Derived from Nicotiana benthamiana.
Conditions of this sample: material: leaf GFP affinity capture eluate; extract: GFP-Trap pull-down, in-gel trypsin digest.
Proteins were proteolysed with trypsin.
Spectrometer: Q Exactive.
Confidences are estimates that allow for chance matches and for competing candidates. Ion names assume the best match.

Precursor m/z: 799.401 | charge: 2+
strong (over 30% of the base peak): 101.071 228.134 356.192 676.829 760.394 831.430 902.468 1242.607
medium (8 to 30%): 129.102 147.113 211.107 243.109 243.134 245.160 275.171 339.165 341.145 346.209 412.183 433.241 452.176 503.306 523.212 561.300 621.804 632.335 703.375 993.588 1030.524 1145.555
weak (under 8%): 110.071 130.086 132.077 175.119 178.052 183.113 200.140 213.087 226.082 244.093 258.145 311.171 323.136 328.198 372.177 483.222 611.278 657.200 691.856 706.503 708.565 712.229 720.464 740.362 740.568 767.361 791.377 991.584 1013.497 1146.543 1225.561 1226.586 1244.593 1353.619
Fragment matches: 147.113: y1 +K | 275.171: y2 +Q | 346.209: y3 +A | 433.241: y4 +S | 561.300: y5 +Q | 632.335: y6 +A | 703.375: y7 +A | 760.394: y8 +G | 831.430: y9 +A | 902.468: y10 +A | 1030.524: y11 +Q | 1145.555: y12 +D | 1242.607: y13 +P | 621.804: y13++ | 228.134: b2 +IN | 356.192: b3 +Q | 767.361: b7 | 129.102: y1-H2O | 130.086: y1-NH3 | 258.145: y2-NH3 | 1013.497: y11-NH3 | 676.829: y14-H2O++ | 211.107: b2-NH3 | 339.165: b3-NH3 | 200.140: a2 | 328.198: a3 | 213.087: int PD | 243.109: int NQ | 244.093: int DQ | 341.145: int QPD | 412.183: int PDQA | 483.222: int PDQAA | 101.071: imm. Q
ID: INQPDQAAGAAQSAQK, probability 0.99
Mods: none | Monoisotopic mass: 1596.7856 Da | Explained intensity: 78% | Protein: Ras-related protein RABE1c-like (LOC104213704, A0A1U7VI67) | Order not fixed by the main ion series: I1-N2